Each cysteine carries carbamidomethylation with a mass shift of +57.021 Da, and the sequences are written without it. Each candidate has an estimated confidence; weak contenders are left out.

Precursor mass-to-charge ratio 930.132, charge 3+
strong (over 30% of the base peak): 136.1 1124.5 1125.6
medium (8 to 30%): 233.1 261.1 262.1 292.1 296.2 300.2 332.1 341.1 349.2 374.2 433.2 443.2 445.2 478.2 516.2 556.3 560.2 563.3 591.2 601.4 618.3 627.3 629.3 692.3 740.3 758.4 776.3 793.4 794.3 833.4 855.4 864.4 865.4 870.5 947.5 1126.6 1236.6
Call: GGFEPVVM[+15.9949]LLADAGYQPYATTIETTK
Match confidence: 90%
Modifications: oxidation on M8 | Chemical formula: C126H194N28O41S | Calculated monoisotopic mass: 2787.3677 Da | Cleavages seen: 8 of 25 | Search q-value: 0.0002 | From protein: Putative secreted protein (Tery_0706, Q118D4) | Species: Trichodesmium erythraeum | Measured neutral mass: 2787.374 Da
Interpreted peaks:
  136.1 Y immonium
  296.2 y(5)++
  332.1 y(3)-NH3+
  349.2 y(3)+
  478.2 y(4)+
  591.2 y(5)+
  692.3 y(6)+
  776.3 y(7)-NH3+
  793.4 y(7)+
  794.3 y(7)+ 13C
  833.4 b(8)+
  864.4 y(8)+
  1124.5 y(10)+
  1125.6 y(10)+ 13C

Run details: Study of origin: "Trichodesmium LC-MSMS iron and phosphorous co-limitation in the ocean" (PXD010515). Organism: Trichodesmium erythraeum IMS101. Sample details: strain: IMS101. Digestion protease: trypsin. The mass spectrometer used for acquisition was Orbitrap Fusion. Fragment masses are of low resolution, good to about 0.5 m/z.